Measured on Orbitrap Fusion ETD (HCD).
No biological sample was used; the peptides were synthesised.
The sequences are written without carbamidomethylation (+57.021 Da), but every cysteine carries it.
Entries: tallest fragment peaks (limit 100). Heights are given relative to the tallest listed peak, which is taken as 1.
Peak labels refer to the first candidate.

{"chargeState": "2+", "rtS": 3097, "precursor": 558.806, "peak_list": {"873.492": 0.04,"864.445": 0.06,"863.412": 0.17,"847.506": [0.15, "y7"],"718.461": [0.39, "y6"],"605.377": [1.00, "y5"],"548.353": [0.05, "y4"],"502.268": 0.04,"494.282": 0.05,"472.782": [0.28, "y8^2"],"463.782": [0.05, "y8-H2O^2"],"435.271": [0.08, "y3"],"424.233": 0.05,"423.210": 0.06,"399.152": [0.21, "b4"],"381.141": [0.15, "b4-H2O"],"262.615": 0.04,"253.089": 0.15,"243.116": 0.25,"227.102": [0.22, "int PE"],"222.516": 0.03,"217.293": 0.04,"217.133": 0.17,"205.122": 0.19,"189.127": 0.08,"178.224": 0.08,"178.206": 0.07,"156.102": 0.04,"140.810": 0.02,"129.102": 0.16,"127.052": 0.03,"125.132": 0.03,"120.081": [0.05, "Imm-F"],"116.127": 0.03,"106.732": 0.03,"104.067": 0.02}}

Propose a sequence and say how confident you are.
- DGPEIGLRLF (confidence 0.99)